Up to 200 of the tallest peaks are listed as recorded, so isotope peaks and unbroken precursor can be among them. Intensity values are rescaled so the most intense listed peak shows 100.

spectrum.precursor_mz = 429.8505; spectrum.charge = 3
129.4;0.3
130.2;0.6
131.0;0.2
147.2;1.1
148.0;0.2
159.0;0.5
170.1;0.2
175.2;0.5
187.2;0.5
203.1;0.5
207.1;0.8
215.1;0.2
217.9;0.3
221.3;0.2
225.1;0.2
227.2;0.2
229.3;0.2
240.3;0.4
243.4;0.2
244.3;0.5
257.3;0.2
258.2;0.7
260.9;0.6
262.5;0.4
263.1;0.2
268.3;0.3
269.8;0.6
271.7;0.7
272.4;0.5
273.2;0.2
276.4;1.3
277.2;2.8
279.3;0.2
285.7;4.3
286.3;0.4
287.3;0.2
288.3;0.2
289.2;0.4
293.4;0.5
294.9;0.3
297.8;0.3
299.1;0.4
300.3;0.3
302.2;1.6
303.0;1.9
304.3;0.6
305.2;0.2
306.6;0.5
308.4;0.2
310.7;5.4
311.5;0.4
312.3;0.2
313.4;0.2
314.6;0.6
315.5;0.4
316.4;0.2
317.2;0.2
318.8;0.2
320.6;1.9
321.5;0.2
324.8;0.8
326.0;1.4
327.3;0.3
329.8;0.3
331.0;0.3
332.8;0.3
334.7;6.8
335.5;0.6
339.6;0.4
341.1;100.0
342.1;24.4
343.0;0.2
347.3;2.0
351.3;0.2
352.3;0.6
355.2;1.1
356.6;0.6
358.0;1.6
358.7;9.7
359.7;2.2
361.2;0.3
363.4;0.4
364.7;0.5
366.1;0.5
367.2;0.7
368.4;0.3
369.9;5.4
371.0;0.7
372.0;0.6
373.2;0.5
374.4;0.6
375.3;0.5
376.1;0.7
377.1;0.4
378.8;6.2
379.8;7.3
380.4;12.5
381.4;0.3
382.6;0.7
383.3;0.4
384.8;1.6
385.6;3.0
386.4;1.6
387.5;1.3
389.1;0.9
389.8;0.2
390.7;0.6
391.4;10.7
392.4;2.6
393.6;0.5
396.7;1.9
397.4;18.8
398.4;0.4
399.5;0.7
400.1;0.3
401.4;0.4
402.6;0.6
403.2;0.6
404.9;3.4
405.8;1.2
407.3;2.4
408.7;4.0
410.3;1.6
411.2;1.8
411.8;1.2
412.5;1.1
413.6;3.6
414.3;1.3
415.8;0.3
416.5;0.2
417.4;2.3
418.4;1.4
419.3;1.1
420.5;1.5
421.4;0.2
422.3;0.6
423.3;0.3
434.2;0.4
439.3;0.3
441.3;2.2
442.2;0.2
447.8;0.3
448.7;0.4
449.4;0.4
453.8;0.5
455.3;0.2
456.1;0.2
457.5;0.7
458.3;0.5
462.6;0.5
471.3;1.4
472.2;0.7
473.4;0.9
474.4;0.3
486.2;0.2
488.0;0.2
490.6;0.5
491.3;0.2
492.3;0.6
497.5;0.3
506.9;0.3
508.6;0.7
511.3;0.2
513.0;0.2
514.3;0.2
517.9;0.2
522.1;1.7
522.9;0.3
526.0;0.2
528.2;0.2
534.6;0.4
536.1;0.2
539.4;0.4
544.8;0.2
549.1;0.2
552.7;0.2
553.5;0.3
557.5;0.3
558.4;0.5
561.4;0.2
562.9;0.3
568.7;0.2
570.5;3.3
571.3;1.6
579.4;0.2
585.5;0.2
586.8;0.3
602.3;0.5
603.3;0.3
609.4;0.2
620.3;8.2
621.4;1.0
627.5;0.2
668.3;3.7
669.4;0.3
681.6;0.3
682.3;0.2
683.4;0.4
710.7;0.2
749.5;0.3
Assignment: S(ph)RSQEWSAEK
Assignment confidence: possible, 60%
Could also be: SRS(ph)QEWSAEK, unlikely, 35%
Precursor neutral mass: 1286.530 Da
Fragment assignments, assuming the first: y_5 620.3; y_5(2+) 310.7; b_5 668.3; b_5(2+) 334.7; b_4-98 441.3; b_5-98(2+) 285.7; b_6-98(2+) 378.8; precursor-98(3+) 397.4; b_4-98 iso1 442.2; y_5 iso1 621.4; b_5 iso1 669.4

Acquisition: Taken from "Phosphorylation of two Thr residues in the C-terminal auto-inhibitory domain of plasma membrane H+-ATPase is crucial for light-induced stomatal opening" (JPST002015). This sample is of Arabidopsis thaliana origin. Guard cell protoplasts stopped with TCA; urea lysis, reduction/alkylation, Lys-C/trypsin digestion, phosphopeptide enrichment by HAMMOC (lactic acid-modified titania); nanoLC-MS/MS on C18, LTQ-Orbitrap, DDA top-10. Conditions of this sample: material: guard cell protoplasts; extract: phosphopeptides (HAMMOC enrichment). The protease here was trypsin. Mass spectrometer: LTQ Orbitrap. Fragments were measured at unit resolution, so match them within 0.5 m/z.